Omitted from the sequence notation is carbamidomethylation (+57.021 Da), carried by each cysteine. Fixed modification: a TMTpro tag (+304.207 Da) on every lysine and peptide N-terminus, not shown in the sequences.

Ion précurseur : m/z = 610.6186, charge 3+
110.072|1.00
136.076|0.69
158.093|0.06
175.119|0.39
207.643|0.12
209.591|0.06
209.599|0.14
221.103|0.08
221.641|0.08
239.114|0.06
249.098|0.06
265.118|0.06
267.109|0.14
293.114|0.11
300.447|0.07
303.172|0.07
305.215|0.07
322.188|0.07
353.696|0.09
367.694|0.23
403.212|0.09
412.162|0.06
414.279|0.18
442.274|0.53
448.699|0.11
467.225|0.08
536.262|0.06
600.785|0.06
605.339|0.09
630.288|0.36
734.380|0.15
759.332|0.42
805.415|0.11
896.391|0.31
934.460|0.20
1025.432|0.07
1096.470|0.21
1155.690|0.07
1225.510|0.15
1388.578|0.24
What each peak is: y1 +R at 175.12, y3 +YE at 467.23, y4 +Y at 630.29, y5 +E at 759.33, y6 +H at 896.39, y6²⁺ at 448.70, y7 +E at 1025.43, y8 +A at 1096.47, y9 +E at 1225.51, y10 +Y at 1388.58, b1 +H at 442.27, b1²⁺ at 221.64, b2 +Y at 605.34, b2²⁺ at 303.17, b3 +E at 734.38, b3²⁺ at 367.69, b4 +A at 805.42, b4²⁺ at 403.21, b5 +E at 934.46, b6²⁺ +H at 536.26, b7²⁺ +E at 600.79, y1-NH3 at 158.09, a1 at 414.28, int. EH-CO at 239.11, int. EH-H2O at 249.10, int. YE-CO at 265.12, int. EH at 267.11, int. YE at 293.11, imm H at 110.07, imm Y at 136.08, cleaved tag at 305.22
Candidates, best first:
#1 HYEAEHEYYER 0.99
Modifications: only the fixed ones; Calculated mass: 1828.8341 Da; Precursor error: -0.1 ppm; Bond coverage: 9 of 10; From protein: EPM2A-interacting protein 1 (EPM2AIP1, Q7L775); Protein positions: 57-67; Taxon: Homo sapiens; Neutral mass: 1828.834 Da

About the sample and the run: Sample species: Homo sapiens. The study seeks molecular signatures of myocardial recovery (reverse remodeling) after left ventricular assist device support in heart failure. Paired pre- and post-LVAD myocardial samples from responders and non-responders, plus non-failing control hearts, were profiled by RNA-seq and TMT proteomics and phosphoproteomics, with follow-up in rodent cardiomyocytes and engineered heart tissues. The sample was digested using trypsin. Source instrument: Q Exactive HF-X. Charge deconvolution was applied to those fragments whose charge was readable.